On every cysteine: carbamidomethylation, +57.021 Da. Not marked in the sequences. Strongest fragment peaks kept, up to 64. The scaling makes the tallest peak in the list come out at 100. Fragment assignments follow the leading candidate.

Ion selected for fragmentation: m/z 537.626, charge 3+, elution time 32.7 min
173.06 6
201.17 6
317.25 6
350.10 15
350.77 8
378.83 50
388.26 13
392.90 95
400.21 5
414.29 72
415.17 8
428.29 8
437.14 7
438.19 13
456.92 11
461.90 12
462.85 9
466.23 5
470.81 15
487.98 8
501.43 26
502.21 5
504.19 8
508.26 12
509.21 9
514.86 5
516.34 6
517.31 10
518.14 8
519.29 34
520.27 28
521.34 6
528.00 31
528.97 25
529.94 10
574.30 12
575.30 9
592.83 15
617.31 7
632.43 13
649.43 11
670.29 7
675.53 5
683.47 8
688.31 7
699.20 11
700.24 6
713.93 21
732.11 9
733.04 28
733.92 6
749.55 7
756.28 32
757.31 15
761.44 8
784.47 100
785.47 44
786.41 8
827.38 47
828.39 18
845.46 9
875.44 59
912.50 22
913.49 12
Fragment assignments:
mz,ion
517.31,y5
574.30,y6
784.47,y8
392.90,y8²⁺
428.29,y9²⁺
912.50,y10
456.92,y10²⁺
437.14,b5
699.20,b7
350.10,b7²⁺
756.28,b8
378.83,b8²⁺
827.38,b9
414.29,b9²⁺
519.29,b11²⁺
683.47,b15²⁺
733.04,b16²⁺
670.29,y7-NH3
508.26,a6
700.24,b7 isotope
757.31,b8 isotope
785.47,y8 isotope
828.39,b9 isotope
913.49,y10 isotope
What it could be: {"HGGGQVYGAPIGGTLVK": 0.99}
Modifications: none | Share of listed intensity explained: 59% | Neutral mass: 1609.856 Da

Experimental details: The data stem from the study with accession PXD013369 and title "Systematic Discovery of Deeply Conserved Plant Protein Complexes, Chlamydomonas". Origin (species): Chlamydomonas reinhardtii. Sample details: run type: fraction series; material: whole cells; fraction: 50. Cleaved with trypsin. Peptides were fragmented with CID. Low-resolution MS/MS; allow 0.5 m/z on fragment masses.